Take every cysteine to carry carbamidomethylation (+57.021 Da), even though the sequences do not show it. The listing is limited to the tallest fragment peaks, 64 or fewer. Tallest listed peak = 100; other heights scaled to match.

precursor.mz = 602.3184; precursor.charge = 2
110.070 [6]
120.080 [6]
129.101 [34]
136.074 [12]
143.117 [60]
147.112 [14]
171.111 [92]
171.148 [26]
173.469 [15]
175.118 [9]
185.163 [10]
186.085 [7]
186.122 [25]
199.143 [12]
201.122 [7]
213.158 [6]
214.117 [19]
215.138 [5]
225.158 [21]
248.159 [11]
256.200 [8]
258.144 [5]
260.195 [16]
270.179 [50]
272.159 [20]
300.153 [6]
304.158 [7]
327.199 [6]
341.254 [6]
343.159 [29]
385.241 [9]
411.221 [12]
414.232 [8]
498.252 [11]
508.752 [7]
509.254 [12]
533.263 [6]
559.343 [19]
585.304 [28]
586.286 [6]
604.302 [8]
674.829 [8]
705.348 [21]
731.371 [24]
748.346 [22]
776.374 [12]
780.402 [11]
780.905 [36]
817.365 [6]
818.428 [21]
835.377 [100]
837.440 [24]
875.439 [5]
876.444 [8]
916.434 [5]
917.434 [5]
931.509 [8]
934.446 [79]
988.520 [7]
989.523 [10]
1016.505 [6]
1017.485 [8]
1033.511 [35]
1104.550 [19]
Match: VAVVSYSSYTK, 99%
Modifications: none; Theoretical neutral mass: 1202.6183 Da; Precursor error: +3.3 ppm; Matched intensity: 52%; Taxon: Labeo rohita; Observed mass: 1202.622 Da; Order not shown by the fragments: Y6-S7
Assigned peaks:
110.070 [6] = n/a
120.080 [6] = n/a
129.101 [34] = y1-H2O
136.074 [12] = immonium Y
143.117 [60] = a2
147.112 [14] = y1
171.111 [92] = b2
171.148 [26] = internal-VV-CO
173.469 [15] = n/a
175.118 [9] = n/a
185.163 [10] = n/a
186.085 [7] = n/a
186.122 [25] = n/a
199.143 [12] = internal-VV
201.122 [7] = n/a
213.158 [6] = n/a
214.117 [19] = n/a
215.138 [5] = n/a
225.158 [21] = n/a
248.159 [11] = y2
256.200 [8] = n/a
258.144 [5] = n/a
260.195 [16] = n/a
270.179 [50] = b3
272.159 [20] = n/a
300.153 [6] = n/a
304.158 [7] = n/a
327.199 [6] = n/a
341.254 [6] = n/a
343.159 [29] = n/a
385.241 [9] = n/a
411.221 [12] = y3
414.232 [8] = n/a
498.252 [11] = y4
508.752 [7] = n/a
509.254 [12] = n/a
533.263 [6] = n/a
559.343 [19] = n/a
585.304 [28] = n/a
586.286 [6] = n/a
604.302 [8] = n/a
674.829 [8] = n/a
705.348 [21] = n/a
731.371 [24] = n/a
748.346 [22] = y6
776.374 [12] = n/a
780.402 [11] = n/a
780.905 [36] = n/a
817.365 [6] = y7-H2O
818.428 [21] = n/a
835.377 [100] = y7
837.440 [24] = n/a
875.439 [5] = n/a
876.444 [8] = n/a
916.434 [5] = y8-H2O
917.434 [5] = y8-H2O 13C
931.509 [8] = n/a
934.446 [79] = y8
988.520 [7] = n/a
989.523 [10] = n/a
1016.505 [6] = n/a
1017.485 [8] = n/a
1033.511 [35] = y9
1104.550 [19] = y10

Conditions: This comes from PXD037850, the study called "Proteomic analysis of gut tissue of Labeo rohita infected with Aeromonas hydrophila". The sample was sourced from Labeo rohita. Conditions of this sample: material: intestine tissue; treatment: vehicle (PBS injection); time: 48 hours post infection. The protease here was trypsin. Instrument: Orbitrap Fusion, HCD.